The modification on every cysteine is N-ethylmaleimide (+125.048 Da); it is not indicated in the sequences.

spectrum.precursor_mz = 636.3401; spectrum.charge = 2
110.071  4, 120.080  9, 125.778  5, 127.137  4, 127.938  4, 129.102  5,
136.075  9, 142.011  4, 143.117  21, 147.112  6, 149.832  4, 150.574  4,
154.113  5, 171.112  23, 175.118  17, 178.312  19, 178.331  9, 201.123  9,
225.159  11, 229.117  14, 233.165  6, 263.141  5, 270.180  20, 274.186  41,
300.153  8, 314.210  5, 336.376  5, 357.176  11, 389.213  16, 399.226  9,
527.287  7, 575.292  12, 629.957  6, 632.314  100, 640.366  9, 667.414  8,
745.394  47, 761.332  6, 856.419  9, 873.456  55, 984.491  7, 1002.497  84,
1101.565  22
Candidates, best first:
* GLVEQLGWDVR, probability 99%
Modifications: none
Precursor neutral mass: 1270.666 Da
Residues the ladder does not order: G1-L2
Ion assignments:
  175.118 y1 +R
  274.186 y2 +V
  389.213 y3 +D
  575.292 y4 +W
  632.314 y5 +G
  745.394 y6 +L
  873.456 y7 +Q
  1002.497 y8 +E
  1101.565 y9 +V
  171.112 b2 +GL
  270.180 b3 +V
  399.226 b4 +E
  640.366 b6 +QL
  984.491 y8-H2O
  143.117 a2
  201.123 internal VE-CO
  229.117 internal VE
  357.176 internal VEQ

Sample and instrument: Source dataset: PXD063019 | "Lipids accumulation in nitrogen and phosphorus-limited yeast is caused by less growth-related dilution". The study's record names Yarrowia lipolytica and Rhodotorula toruloides. Recorded for this sample: strain: IFO0880; material: cells; method: label-free data-dependent acquisition, Orbitrap Fusion Lumos. Proteins were digested with trypsin. The method of fragmentation was HCD.